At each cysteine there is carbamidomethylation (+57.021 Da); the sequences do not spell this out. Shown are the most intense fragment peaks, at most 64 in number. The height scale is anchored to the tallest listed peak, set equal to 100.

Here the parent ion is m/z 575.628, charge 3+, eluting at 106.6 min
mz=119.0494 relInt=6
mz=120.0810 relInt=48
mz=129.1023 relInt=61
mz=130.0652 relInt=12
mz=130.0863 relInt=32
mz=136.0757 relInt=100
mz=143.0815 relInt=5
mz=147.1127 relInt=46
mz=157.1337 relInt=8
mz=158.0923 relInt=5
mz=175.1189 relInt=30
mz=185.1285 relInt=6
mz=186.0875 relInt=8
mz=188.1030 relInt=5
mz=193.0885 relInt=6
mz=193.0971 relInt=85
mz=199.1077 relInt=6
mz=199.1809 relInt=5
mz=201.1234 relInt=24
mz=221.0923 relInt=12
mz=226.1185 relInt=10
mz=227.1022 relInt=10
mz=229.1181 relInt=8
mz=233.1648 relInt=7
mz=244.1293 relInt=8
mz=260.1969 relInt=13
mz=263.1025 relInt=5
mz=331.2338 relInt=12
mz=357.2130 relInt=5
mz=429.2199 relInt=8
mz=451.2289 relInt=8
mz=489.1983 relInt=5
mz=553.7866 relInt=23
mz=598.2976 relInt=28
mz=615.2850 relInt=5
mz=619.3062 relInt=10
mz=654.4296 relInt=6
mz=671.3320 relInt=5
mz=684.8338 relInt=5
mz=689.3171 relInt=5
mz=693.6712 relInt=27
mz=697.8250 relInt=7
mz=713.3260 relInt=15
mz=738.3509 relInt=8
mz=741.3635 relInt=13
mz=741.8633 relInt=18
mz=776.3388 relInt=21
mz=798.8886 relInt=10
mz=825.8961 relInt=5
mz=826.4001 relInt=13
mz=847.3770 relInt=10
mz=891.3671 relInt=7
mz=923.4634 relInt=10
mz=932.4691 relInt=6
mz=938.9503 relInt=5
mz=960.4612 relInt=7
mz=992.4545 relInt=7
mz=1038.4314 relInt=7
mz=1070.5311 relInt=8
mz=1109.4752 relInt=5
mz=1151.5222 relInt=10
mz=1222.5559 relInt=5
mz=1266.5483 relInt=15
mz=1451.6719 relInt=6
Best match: KDLFDMRPFEDALK (99%)
Calculated mass: 1723.8603 Da | Intensity explained: 33% | Bonds covered: 7 of 13 | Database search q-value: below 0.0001 | Organism: Dicentrarchus labrax
Interpreted peaks: y1-H2O at 129.1023 | Imm-F at 120.0810 | y1 at 147.1127 | y1-NH3 at 130.0863 | y9++ at 553.7866 | y2 at 260.1969 | y3 at 331.2338 | b2-H2O at 226.1185 | b2-NH3 at 227.1022 | b5 at 619.3062 | y13++ at 798.8886 | b2 at 244.1293 | b11++ at 697.8250 | y11++ at 684.8338 | b11-NH3++ at 689.3171 | b3 at 357.2130 | internal PFED at 489.1983

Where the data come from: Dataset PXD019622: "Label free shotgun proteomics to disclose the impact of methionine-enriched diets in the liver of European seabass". Source organism: Dicentrarchus labrax. The sample: material: liver; time: 85 days of feeding. Proteins were digested with trypsin. The instrument in this experiment was Q Exactive.